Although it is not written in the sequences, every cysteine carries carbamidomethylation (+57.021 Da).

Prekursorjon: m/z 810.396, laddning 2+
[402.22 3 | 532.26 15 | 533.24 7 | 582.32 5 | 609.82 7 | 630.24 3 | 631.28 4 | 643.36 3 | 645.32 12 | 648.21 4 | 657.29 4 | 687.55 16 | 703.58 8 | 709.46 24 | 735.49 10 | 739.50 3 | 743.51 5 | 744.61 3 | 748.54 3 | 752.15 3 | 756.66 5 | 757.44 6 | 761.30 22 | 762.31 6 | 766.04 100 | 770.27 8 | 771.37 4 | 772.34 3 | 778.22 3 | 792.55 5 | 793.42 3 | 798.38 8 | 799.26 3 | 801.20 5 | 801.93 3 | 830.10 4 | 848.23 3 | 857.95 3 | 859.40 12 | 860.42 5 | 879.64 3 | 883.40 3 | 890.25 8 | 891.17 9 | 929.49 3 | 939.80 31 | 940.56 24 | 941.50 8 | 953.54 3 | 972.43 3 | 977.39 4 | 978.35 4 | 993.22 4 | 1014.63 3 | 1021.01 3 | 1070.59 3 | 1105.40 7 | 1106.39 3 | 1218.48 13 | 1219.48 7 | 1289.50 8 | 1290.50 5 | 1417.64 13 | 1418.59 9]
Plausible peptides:
1) ELCGGMISEQIAQLA [high]
PTMs: only the fixed ones
Formula: C67H114N18O24S2
Calculated mass: 1618.7695 Da
Cleavages seen: 8 of 14
Observed mass: 1618.777 Da
Termini: one end was not made by the enzyme
Order not fixed by the main ion series: E1-M6, L14-A15
Fragment matches: y4 = 402.22, b6-H2O = 630.24, y6 = 643.36, b6 = 648.21, b7 = 761.30, b7 isotope = 762.31, b8 = 848.23, y8 = 859.40, y8 isotope = 860.42, y9 = 972.43, b9 = 977.39, b10 = 1105.40, b10 isotope = 1106.39, b11 = 1218.48, b11 isotope = 1219.48, b12 = 1289.50, b12 isotope = 1290.50, b13 = 1417.64, b13 isotope = 1418.59

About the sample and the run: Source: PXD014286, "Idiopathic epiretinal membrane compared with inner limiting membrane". The biological material was derived from Homo sapiens. Sample conditions: material: epiretinal membrane; clinical group: idiopathic epiretinal membrane. Proteolysis: trypsin. Spectra were acquired by CID fragmentation; the instrument was Orbitrap Fusion. Fragment masses are of low resolution, good to about 0.5 m/z.